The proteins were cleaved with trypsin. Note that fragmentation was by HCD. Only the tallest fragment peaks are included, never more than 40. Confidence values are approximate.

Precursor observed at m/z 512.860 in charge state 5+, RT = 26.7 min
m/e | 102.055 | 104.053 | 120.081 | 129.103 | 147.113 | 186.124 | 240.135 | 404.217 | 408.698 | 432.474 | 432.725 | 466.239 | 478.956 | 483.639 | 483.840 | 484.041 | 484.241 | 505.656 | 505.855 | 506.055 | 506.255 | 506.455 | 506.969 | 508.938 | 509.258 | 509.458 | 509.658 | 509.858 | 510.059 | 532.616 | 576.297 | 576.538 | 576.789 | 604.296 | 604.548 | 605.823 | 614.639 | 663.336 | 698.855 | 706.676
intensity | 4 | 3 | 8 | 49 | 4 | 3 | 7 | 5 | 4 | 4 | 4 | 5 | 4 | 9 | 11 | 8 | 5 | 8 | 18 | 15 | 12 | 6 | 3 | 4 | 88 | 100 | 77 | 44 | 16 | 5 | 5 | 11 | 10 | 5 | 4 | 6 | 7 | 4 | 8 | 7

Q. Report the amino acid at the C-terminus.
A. The residue is lysine (K).

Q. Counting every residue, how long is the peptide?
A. 21 residues in total.

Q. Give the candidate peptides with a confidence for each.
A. EKGKFEDMAKADKARYEREMK, 99%

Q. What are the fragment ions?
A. 102.055 (a1), 104.053 (imm(M)), 120.081 (imm(F)), 129.103 (y1-18), 147.113 (y1), 186.124 (internal KG), 240.135 (b2-18), 404.217 (y9^3), 408.698 (b7-18^2), 466.239 (y11^3), 506.255 (y7^2), 508.938 (y12^3), 509.258 (precursor-18^5), 509.458 (precursor-17^5), 509.658 (precursor-17^5 13C), 509.858 (precursor-17^5 13C2), 510.059 (precursor-17^5 13C3), 532.616 (y13^3), 576.297 (y14^3), 605.823 (y9^2), 614.639 (y15^3), 663.336 (y10^2), 698.855 (y11^2), 706.676 (y17^3)

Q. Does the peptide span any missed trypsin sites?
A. 6: after K2, K4, K10, K13, R15 and R18.

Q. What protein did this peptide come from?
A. High mobility group protein B1 (HMGB1, P09429), residues 56 to 76.